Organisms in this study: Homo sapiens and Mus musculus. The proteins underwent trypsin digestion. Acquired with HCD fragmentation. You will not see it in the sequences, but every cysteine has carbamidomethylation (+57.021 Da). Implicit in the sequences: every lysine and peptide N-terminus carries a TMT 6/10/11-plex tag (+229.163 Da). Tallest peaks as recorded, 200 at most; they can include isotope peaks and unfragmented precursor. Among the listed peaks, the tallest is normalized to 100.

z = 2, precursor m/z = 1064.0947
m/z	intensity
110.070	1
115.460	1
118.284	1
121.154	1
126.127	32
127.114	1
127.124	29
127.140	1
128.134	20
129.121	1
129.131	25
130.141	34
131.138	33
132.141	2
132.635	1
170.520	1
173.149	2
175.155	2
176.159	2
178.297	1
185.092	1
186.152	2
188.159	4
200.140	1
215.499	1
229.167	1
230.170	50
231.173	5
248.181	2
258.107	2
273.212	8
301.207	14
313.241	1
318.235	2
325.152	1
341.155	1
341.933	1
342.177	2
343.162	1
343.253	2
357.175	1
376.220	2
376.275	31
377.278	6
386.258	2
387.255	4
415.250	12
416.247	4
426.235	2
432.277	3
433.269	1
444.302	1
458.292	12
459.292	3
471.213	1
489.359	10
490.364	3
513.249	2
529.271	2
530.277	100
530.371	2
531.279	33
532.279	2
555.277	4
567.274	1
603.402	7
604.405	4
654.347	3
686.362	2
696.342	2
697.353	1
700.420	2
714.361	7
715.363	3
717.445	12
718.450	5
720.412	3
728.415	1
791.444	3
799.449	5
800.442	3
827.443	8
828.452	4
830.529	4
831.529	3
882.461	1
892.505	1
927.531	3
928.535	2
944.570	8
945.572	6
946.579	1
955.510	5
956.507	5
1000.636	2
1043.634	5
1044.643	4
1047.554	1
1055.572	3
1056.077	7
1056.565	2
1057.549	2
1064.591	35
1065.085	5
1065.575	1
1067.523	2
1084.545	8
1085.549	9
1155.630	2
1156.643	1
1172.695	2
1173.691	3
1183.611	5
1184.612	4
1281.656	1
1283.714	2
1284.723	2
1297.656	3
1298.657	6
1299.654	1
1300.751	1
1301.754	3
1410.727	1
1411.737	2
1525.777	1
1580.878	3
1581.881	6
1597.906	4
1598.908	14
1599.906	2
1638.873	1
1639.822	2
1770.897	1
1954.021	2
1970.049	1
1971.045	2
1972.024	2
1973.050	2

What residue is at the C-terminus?
Lysine, i.e. K.

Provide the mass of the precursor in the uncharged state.
Subtract 1.00728 from the m/z and multiply the result by 2: 2126.175 Da.

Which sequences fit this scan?
ANDPSLQEVNLNNIK
How sure: 0.99
Other contenders: none

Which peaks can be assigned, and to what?
reporter 126.127
reporter 127.124
reporter 127.140
reporter 128.134
reporter 129.131
reporter 130.141
reporter 131.138
reporter 13C 132.141
internal PS 185.092
tag ion 230.170
tag ion 13C 231.173
internal QE 258.107
a1 273.212
b1 301.207
internal EVN-H2O 325.152
internal NLN 342.177
internal EVN 343.162
internal QEV 357.175
y1 376.275
y1 13C 377.278
a2 387.255
b2 415.250
internal PSLQ 426.235
y2 489.359
y2 13C 490.364
b3-NH3 513.249
b3 530.277
b3 13C 531.279
b3 13C2 532.279
internal PSLQE 555.277
y3 603.402
y3 13C 604.405
internal PSLQEV 654.347
a5 686.362
y4-NH3 700.420
b5 714.361
b5 13C 715.363
y4 717.445
y4 13C 718.450
a6 799.449
b6 827.443
b6 13C 828.452
y5 830.529
y5 13C 831.529
y6 944.570
y6 13C 945.572
y6 13C2 946.579
b7 955.510
b7 13C 956.507
y7 1043.634
y7 13C 1044.643
precursor-NH3^2 1055.572
precursor-NH3^2 13C 1056.077
b8-NH3 1067.523
b8 1084.545
b8 13C 1085.549
b9 1183.611
b9 13C 1184.612
y9-NH3 1283.714
y9-NH3 13C 1284.723
b10 1297.656
y9 1300.751
y12-NH3 1580.878
y12 1597.906

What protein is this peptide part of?
Tropomodulin-2 (TMOD2, Q9NZR1, Homo sapiens), residues 194 to 208; number of other genes with the same peptide: 1.